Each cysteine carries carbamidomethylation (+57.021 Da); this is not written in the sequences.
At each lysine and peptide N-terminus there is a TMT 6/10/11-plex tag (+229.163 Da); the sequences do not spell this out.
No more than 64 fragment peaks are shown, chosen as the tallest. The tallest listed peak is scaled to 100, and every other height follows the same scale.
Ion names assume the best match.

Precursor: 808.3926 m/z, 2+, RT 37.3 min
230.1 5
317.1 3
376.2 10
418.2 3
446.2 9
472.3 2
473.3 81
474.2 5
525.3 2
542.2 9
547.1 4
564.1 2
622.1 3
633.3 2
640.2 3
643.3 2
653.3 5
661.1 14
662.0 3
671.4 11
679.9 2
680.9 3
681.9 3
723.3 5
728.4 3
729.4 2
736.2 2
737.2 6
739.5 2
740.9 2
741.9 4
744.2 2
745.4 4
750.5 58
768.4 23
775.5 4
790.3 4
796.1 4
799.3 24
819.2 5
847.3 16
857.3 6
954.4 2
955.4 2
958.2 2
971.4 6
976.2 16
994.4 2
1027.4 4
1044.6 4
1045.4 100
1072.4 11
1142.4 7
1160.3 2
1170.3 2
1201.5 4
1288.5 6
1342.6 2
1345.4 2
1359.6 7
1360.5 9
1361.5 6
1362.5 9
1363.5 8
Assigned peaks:
ion	m/z
y1	376.2
y2	473.3
y3	640.2
y5	955.4
b1	317.1
b2	446.2
b3	547.1
b4	661.1
b5	847.3
b6	976.2
y3-H3PO4	542.2
y4-H3PO4	671.4
y5-H3PO4	857.3
y6-H3PO4	971.4
y7-H3PO4	1072.4
y8-H3PO4	1201.5
b4-H2O	643.3
b7-H3PO4	1045.4
b8-H3PO4	1142.4
a2	418.2
a4	633.3
p-H2O++	799.3
y2 isotope	474.2
b4 isotope	662.0
Putative peptide: SETNWES(+79.97)PK
Conf.: confident
Cleavages seen: 8 of 8
Taxon: Mus musculus
Neutral mass: 1614.771 Da
Order not fixed by the main ion series: none

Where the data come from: The sample is from Mus musculus. The sample: strain: Collaborative Cross strains (mixed in multiplex); material: liver; treatment: fasted 6 hours; extract: Fe-NTA phosphopeptide enrichment; multiplexed samples: male and female mice of 58 Collaborative Cross strains plus pooled reference. Enzyme used for proteolysis: trypsin. Fragmentation type: CID. Fragment tolerance: 0.5 m/z.